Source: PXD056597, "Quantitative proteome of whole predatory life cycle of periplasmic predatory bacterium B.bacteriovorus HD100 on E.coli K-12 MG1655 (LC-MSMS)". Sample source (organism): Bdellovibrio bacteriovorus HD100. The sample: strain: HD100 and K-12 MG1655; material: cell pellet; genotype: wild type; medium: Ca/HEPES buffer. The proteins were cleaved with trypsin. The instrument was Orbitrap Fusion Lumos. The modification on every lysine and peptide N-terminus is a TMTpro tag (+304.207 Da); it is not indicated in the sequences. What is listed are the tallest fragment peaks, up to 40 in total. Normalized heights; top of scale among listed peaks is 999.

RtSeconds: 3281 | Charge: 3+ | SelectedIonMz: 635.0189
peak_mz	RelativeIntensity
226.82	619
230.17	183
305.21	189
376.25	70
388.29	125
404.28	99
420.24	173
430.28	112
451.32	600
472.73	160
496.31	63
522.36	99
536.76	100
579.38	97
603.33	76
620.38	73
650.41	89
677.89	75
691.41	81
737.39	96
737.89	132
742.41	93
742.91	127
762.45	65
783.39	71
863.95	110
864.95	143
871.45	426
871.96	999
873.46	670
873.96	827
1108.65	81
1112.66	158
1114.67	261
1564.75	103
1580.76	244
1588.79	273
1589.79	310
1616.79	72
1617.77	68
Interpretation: DESFEKEIAAR
Probability correct: 90%
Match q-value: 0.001 | Precursor neutral mass: 1902.035 Da | Residues whose order the peaks leave open: S3-F4, K6-E7, I8-R11
Annotated peaks: 430.28 y4 | 496.31 y6(2+) | 677.89 y9(2+) | 742.41 y10(2+) | 420.24 b1 | 783.39 b4 | 737.39 b7(2+) | 305.21 intact tag | 737.89 b7(2+) 13C | 742.91 y10(2+) 13C
Another precursor seems to contribute: AMLAAGK, charge 2, m/z 635.39; its peaks: 451.32 y1 | 579.38 y3 | 620.38 b3 | 650.41 y4 | 691.41 b4 | 762.45 b5